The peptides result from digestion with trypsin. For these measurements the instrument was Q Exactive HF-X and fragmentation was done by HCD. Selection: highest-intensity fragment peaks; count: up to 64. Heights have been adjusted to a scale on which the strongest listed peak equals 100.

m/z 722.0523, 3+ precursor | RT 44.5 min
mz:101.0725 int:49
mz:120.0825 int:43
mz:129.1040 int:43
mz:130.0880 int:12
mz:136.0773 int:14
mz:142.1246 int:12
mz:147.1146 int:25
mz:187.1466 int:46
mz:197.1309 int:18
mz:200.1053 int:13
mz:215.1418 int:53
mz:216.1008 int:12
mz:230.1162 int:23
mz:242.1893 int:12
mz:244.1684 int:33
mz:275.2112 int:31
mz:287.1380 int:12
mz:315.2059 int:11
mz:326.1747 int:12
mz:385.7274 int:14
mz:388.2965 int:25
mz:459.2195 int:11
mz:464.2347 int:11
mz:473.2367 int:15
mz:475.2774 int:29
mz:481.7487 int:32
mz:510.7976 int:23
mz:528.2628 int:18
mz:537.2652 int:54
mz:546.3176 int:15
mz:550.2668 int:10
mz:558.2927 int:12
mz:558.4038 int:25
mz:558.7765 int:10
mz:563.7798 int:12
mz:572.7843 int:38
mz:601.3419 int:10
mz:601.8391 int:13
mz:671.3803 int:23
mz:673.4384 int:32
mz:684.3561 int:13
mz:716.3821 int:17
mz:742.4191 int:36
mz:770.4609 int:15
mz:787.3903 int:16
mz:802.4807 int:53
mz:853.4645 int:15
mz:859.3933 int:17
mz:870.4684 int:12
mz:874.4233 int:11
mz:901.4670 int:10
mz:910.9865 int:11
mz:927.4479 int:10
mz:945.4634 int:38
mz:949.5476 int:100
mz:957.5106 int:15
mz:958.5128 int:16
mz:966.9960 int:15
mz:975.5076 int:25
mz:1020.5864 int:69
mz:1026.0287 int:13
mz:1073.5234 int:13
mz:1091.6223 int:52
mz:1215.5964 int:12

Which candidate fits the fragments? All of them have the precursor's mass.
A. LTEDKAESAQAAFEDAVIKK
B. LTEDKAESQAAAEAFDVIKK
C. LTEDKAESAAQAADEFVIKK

(A)
Compare the matched b and y ions: 24 for A, 21 for B and 18 for C.

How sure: 99%
Interpreted peaks: 147.11 is y1 | 275.21 is y2 | 388.30 is y3 | 558.40 is y5 | 673.44 is y6 | 802.48 is y7 | 949.55 is y8 | 475.28 is y8++ | 1020.59 is y9 | 510.80 is y9++ | 1091.62 is y10 | 546.32 is y10++ | 853.46 is y16++ | 910.99 is y17++ | 975.51 is y18++ | 1026.03 is y19++ | 684.36 is y19+++ | 215.14 is b2 | 787.39 is b7 | 874.42 is b8 | 945.46 is b9 | 473.24 is b9++ | 1073.52 is b10 | 537.27 is b10++ | 572.78 is b11++ | 1215.60 is b12 | 129.10 is y1-H2O | 130.09 is y1-NH3 | 601.34 is y11-H2O++ | 967.00 is y18-NH3++ | 197.13 is b2-H2O | 326.17 is b3-H2O | 927.45 is b9-H2O | 464.23 is b9-H2O++ | 528.26 is b10-H2O++ | 563.78 is b11-H2O++ | 187.15 is a2 | 716.38 is parent-NH3+++ | 200.11 is int AQ | 242.19 is int IK | 287.14 is int SAQ | 101.07 is Q immonium | 120.08 is F immonium | 601.84 is y11-H2O++ M+1
Likely interfering peptide: AGTMTTVHAYTASQALQDAPK, charge 3, m/z 721.37; its peaks: 230.12 is b3 | 244.17 is y2 | 315.21 is y3 | 558.29 is y5 | 671.38 is y6 | 742.42 is y7 | 957.51 is y9